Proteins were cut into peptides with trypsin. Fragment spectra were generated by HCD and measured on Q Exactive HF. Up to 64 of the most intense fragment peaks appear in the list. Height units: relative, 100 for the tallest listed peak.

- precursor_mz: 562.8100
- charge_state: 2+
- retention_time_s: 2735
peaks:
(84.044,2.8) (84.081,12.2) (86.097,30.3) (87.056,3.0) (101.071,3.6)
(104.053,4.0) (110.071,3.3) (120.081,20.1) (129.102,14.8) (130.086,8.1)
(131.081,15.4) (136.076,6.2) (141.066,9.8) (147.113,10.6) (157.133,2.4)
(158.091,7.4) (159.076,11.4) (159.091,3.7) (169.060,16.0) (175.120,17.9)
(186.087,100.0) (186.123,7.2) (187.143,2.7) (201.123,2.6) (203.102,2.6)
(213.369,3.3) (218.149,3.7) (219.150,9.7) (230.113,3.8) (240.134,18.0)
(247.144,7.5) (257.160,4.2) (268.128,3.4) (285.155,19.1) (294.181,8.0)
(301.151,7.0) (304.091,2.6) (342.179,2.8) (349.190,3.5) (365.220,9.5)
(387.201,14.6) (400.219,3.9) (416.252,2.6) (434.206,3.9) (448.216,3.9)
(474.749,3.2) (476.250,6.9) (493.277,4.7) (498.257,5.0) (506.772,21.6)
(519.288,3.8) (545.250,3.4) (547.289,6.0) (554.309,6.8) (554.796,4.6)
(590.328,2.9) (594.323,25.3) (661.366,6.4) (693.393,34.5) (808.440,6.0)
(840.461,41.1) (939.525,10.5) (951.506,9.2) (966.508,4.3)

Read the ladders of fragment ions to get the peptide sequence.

The precursor has m/z 562.8100 and charge 2+, which gives a neutral mass of 1123.605 Da.

y series, C-terminal end first, starting from the mass of water plus a proton (19.018):
y1 147.113: +128.095 = K
y2 294.181: +147.068 = F
y3 365.220: +71.039 = A
y4 493.277: +128.057 = Q
y5 594.323: +101.046 = T
y6 693.393: +99.070 = V
y7 840.461: +147.068 = F
y8 939.525: +99.064 = V
From the final y ion to the whole peptide (MH+): 185.09 = a gap that could be A + N, or G + Q

In the b series, reading runs from the N-terminus and begins at a proton (1.007):
b2 186.087: +185.080 = a gap that could be A + N, or G + Q
b3 285.155: +99.068 = V

Result: {185.080}VFVTQAFK, incomplete where a mass is shown.

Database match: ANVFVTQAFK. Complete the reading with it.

The gap of 185.080 is AN, calculated 185.080.
Total: 1123.603 Da calculated, 1123.605 Da from the precursor.

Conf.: almost certain
What each peak is: Q-NH3 immonium at 84.044; K-NH3 immonium at 84.081; N immonium at 87.056; Q immonium at 101.071; F immonium at 120.081; y_1-H2O+ at 129.102; y_1-NH3+ at 130.086; y_1+ at 147.113; a_2+ at 158.091; b_2-NH3+ at 169.060; b_2+ at 186.087; int(VT) at 201.123; int(VF-CO) at 219.150; int(TQ) at 230.113; int(VF) at 247.144; a_3+ at 257.160; b_3-NH3+ at 268.128; b_3+ at 285.155; y_2+ at 294.181; int(TQA) at 301.151; y_3+ at 365.220; int(VTQA) at 400.219; int(TQAF) at 448.216; y_4-NH3+ at 476.250; y_4+ at 493.277; y_5+ at 594.323; y_6+ at 693.393; y_7+ at 840.461; y_8+ at 939.525
Probable co-eluting peptide: SAGTFAQLMAK (2+), giving b_2+ at 159.076; y_2+ at 218.149; y_3+ at 349.190; y_5+ at 590.328; y_6+ at 661.366; y_7+ at 808.440; y_9+ at 966.508